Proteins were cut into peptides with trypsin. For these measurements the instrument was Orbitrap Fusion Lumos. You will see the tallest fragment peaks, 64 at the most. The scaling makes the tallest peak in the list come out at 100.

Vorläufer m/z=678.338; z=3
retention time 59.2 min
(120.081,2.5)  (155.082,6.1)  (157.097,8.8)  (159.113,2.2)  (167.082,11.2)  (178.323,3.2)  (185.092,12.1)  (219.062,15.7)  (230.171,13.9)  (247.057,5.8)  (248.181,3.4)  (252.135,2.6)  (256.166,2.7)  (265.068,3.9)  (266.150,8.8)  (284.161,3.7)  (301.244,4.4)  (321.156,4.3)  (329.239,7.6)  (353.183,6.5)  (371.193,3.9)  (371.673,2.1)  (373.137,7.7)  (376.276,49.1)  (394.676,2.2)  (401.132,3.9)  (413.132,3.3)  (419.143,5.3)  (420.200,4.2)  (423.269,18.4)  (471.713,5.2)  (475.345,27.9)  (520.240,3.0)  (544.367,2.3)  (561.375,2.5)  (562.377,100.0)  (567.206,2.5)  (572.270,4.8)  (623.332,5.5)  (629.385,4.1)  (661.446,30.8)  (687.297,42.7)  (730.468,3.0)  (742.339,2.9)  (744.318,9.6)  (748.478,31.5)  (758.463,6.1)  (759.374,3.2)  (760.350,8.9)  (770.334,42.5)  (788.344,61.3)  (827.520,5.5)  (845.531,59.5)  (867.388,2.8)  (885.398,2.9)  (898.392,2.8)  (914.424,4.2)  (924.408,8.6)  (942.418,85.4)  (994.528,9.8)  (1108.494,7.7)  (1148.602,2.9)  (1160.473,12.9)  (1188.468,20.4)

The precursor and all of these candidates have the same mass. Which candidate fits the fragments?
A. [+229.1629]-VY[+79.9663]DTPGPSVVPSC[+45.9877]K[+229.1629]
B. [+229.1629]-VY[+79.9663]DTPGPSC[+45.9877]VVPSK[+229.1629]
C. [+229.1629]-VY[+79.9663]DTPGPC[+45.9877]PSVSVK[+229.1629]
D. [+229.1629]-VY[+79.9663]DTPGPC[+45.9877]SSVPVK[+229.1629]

Option: C; peptide: [+229.1629]-VY[+79.9663]DTPGPC[+45.9877]PSVSVK[+229.1629].

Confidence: 99%
Interpreted peaks: [(155.082, "int(PG)"), (157.097, "int(PS-CO)"), (167.082, "int(PS-H2O)"), (185.092, "int(PS)"), (219.062, "int(PC[+45.9877]-CO)"), (230.171, "cleaved tag"), (247.057, "int(PC[+45.9877])"), (252.135, "int(PGP)"), (266.150, "int(PSV-H2O)"), (284.161, "int(PSV)"), (301.244, "a1"), (329.239, "b1"), (353.183, "int(TPGP)"), (371.193, "int(PSVS)"), (376.276, "y1"), (401.132, "int(PGPC[+45.9877])"), (423.269, "y6²⁺"), (475.345, "y2"), (544.367, "y3-H2O"), (562.377, "y3"), (572.270, "b2"), (623.332, "y10²⁺"), (661.446, "y4"), (687.297, "b3"), (730.468, "y5-H2O"), (748.478, "y5"), (760.350, "a4"), (770.334, "b4-H2O"), (788.344, "b4"), (827.520, "y6-H2O"), (845.531, "y6"), (867.388, "b5-H2O"), (885.398, "b5"), (914.424, "a6"), (924.408, "b6-H2O"), (942.418, "b6"), (994.528, "y7"), (1148.602, "y9"), (1160.473, "a8"), (1188.468, "b8")]